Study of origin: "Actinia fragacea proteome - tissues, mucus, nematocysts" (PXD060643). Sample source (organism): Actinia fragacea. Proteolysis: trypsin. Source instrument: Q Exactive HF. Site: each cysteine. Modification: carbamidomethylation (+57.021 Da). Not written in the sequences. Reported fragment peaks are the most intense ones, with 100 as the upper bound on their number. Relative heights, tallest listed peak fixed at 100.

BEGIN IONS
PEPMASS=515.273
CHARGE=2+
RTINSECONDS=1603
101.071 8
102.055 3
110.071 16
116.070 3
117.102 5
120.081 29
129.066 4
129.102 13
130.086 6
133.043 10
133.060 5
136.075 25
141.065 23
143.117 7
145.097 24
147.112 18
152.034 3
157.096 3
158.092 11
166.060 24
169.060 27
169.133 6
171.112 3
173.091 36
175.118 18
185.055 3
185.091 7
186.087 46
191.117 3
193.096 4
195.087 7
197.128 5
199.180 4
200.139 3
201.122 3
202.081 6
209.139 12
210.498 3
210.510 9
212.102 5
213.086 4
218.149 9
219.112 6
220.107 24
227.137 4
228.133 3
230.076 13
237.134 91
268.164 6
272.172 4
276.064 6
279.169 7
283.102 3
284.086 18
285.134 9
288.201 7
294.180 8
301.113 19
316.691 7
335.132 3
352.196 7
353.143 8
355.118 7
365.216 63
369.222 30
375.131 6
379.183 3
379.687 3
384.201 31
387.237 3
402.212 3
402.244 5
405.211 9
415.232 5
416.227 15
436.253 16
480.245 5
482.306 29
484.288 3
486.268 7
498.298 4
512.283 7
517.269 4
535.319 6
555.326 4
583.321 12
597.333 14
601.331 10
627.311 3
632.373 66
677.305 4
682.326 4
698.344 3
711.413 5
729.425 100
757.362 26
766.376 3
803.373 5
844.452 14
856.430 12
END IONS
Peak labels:
m/z 147.112: y1
m/z 218.149: y2
m/z 365.216: y3
m/z 436.253: y4
m/z 535.319: y5
m/z 268.164: y5²⁺
m/z 632.373: y6
m/z 316.691: y6²⁺
m/z 729.425: y7
m/z 844.452: y8
m/z 186.087: b2
m/z 301.113: b3
m/z 129.102: y1-H2O
m/z 130.086: y1-NH3
m/z 200.139: y2-H2O
m/z 201.122: y2-NH3
m/z 169.060: b2-NH3
m/z 283.102: b3-H2O
m/z 284.086: b3-NH3
m/z 158.092: a2
m/z 294.180: int PPV
m/z 415.232: int PVAF
m/z 486.268: int PVAFA
m/z 512.283: int PPVAF
m/z 583.321: int PPVAFA
m/z 120.081: imm F
First choice: ANDPPVAFAK
Probability correct: 0.99
Mods: none
Molecular formula: C47H72N12O14
Explained intensity: 41%
Bonds covered: 8 of 9
Protein: Protein disulfide-isomerase (LOC116301764, A0A6P8IJX6)
Position in protein: 108-117
Order not shown by the fragments: A1-N2